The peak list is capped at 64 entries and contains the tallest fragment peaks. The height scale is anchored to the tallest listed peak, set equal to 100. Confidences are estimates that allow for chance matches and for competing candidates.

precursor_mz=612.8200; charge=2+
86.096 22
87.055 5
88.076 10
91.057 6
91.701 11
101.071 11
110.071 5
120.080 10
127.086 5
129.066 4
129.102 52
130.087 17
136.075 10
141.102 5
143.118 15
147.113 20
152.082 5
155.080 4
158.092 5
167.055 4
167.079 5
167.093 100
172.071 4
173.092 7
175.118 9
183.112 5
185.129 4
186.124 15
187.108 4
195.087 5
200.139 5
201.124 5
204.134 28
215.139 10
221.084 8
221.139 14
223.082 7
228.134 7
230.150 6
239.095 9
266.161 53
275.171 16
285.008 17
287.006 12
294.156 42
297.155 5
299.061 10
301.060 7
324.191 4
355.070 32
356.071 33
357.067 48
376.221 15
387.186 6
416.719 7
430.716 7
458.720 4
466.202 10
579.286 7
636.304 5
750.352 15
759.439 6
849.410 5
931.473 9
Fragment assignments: 86.096 = immonium L/I, 87.055 = immonium N, 101.071 = AG-CO internal, 110.071 = immonium H, 129.066 = AG internal, 129.102 = y1-H2O, 130.087 = y1-NH3, 147.113 = y1, 155.080 = TA-H2O internal, 167.093 = a1, 172.071 = GN internal, 173.092 = TA internal, 183.112 = VT-H2O internal, 186.124 = y2-H2O, 187.108 = y2-NH3, 195.087 = b1, 201.124 = VT internal, 204.134 = y2, 266.161 = a2, 275.171 = y3, 294.156 = b2, 376.221 = y4, 466.202 = b4, 579.286 = b5, 636.304 = b6, 750.352 = b7, 759.439 = y8, 849.410 = b8, 931.473 = y10
Rank 1: (cam)-HVGDLGNVTAGK
Est. probability: 65%
Also possible: H(cam)VGDLGNVTAGK [20%]

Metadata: Proteins were cut into peptides with trypsin. Tandem mass spectra were obtained by HCD.